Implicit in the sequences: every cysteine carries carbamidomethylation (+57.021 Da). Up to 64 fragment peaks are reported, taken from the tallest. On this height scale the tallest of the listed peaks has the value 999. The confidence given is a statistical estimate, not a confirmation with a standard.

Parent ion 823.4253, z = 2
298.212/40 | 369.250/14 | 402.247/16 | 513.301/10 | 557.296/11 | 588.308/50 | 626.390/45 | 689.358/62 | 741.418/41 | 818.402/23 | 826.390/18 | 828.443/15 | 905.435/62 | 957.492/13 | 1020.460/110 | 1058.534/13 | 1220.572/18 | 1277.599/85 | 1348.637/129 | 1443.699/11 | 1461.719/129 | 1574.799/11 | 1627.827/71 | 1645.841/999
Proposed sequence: ALLAGK[Lactyl]DSETGENIR [leaning, 75%]; alternatively something unlisted [doubtful, 25%]
Neutral mass: 1644.836 Da
Fragment assignments:
298.212 → b3
369.250 → b4
402.247 → y3
588.308 → y5
626.390 → b6
689.358 → y6
741.418 → b7
818.402 → y7
828.443 → b8
905.435 → y8
957.492 → b9
1020.460 → y9
1058.534 → b10
1220.572 → y10
1277.599 → y11
1348.637 → y12
1443.699 → y13-H2O
1461.719 → y13
1574.799 → y14
1645.841 → precursor

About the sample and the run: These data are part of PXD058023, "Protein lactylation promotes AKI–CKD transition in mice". The material is from Mus musculus. Sample conditions: material: kidney. enzyme=trypsin. Measurements were performed with timsTOF Pro as the instrument. Multiply charged fragments may be listed at their singly charged m/z, since the data were charge-deconvoluted.